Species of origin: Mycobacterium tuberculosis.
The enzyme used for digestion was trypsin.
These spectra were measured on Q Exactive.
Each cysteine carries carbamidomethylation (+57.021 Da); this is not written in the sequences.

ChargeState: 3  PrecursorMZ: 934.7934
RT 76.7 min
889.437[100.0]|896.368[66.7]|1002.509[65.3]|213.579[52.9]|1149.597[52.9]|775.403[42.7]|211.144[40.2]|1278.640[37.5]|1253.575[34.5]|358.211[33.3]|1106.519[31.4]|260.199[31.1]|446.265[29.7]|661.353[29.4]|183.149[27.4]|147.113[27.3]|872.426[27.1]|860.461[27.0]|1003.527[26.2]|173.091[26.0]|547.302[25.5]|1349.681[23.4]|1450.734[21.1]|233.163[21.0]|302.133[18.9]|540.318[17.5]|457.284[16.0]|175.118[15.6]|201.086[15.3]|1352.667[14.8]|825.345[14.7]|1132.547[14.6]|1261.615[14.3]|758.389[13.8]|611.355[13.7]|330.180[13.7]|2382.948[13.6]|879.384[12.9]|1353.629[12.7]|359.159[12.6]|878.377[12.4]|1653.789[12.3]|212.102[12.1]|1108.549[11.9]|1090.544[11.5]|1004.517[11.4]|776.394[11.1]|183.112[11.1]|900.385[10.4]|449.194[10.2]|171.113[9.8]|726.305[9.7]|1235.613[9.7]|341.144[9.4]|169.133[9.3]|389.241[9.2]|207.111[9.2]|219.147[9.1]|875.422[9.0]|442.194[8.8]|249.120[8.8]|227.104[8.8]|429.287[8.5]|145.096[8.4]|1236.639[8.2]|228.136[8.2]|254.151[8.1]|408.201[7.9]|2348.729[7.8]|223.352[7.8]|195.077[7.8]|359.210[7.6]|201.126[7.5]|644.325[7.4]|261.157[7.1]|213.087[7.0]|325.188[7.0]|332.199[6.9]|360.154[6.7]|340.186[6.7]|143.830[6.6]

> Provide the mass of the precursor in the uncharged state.
By the relation M = (m/z − 1.00728) × 3, M is 2801.358 Da.

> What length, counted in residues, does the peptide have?
25 residues.

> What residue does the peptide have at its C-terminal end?
Lysine, symbol K.

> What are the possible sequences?
#1 DKDMTYAAPLFVTAEFINNNTGEIK - firm

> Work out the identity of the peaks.
- 147.113: y1+ +K
- 260.199: y2+ +I
- 389.241: y3+ +E
- 446.265: y4+ +G
- 547.302: y5+ +T
- 661.353: y6+ +N
- 775.403: y7+ +N
- 889.437: y8+ +N
- 1002.509: y9+ +I
- 1149.597: y10+ +F
- 1278.640: y11+ +E
- 1349.681: y12+ +A
- 1450.734: y13+ +T
- 359.159: b3+ +DKD
- 825.345: b7+
- 896.368: b8+ +A
- 1106.519: b10+ +PL
- 1253.575: b11+ +F
- 1352.667: b12+ +V
- 1653.789: b15+ +TAE
- 644.325: y6-NH3+
- 872.426: y8-NH3+
- 1132.547: y10-NH3+
- 1261.615: y11-NH3+
- 227.104: b2-NH3+
- 341.144: b3-H2O+
- 878.377: b8-H2O+
- 145.096: int(TA-CO)
- 173.091: int(TA)
- 183.112: int(VT-H2O)
- 183.149: int(PL-CO)
- 201.086: int(AE)
- 201.126: int(VT)
- 211.144: int(PL)
- 228.136: int(IN)
- 302.133: int(TAE)
- 358.211: int(PLF)
- 457.284: int(PLFV)
- 879.384: b8-H2O+ isotope

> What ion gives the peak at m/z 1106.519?
m/z 1106.519 is b10+: the first 10 residues (DKDMTYAAPL), charge 1+.